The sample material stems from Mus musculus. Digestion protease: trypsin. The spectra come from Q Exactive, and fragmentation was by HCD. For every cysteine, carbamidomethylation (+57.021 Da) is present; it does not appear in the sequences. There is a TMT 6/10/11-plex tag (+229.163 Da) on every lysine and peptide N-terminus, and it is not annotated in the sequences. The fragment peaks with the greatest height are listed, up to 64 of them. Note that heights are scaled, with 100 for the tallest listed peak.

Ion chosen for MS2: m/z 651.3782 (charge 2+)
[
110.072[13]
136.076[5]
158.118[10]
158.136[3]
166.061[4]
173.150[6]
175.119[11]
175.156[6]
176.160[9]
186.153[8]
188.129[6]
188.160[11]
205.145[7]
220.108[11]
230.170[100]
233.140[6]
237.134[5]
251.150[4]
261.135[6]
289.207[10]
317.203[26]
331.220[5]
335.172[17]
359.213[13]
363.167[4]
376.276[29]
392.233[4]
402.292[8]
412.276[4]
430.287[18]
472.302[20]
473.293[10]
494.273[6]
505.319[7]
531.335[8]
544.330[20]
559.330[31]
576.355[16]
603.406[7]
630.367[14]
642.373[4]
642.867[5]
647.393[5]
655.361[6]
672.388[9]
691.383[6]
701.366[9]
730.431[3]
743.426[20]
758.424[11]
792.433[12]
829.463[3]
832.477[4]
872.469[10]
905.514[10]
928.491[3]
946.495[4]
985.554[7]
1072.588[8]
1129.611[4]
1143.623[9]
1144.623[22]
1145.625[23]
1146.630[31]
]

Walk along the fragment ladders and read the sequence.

The precursor is at m/z 651.3782, its charge is 2+, and its neutral mass is 1300.742 Da.

The y series is read from the C-terminus and starts from water plus a proton (19.018):
y1 376.276: +357.258 = K(+229.16)
y2 473.293: +97.017 = D(-18.01)
y3 544.330: +71.037 = A
y4 672.388: +128.058 = Q
y5 743.426: +71.038 = A
y6 872.469: +129.043 = E
y7 985.554: +113.085 = L/I
Step from the final y ion to the whole peptide (MH+): 316.20 = S with the terminal +229.16

The b-ion series, read from the N-terminus, with a start of 1.007 (one proton):
b1 317.203: +316.196 = S with the terminal +229.16
b2 430.287: +113.084 = L/I
b3 559.330: +129.043 = E
b4 630.367: +71.037 = A
b5 758.424: +128.057 = Q
b6 829.463: +71.039 = A
How far from the last b ion to MH+ minus water? 454.28 = an open gap

SLEAQAD[Dehydrated]K, calculated mass 1300.739 Da, is the peptide that was matched. The steps do not tell L from I, so the letters chosen there are not shown by the ladders.

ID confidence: 90%
Peak assignments: {"cleaved tag": 230.170, "a1": 289.207, "b1": 317.203, "y1": 376.276, "a2": 402.292, "b2-H2O": 412.276, "b2": 430.287, "y2": 473.293, "a3": 531.335, "y3": 544.330, "b3": 559.330, "b4": 630.367, "parent-H2O++": 642.373, "parent-NH3++": 642.867, "y4-NH3": 655.361, "y4": 672.388, "a5": 730.431, "y5": 743.426, "b5": 758.424, "b6": 829.463, "y6": 872.469, "y7": 985.554}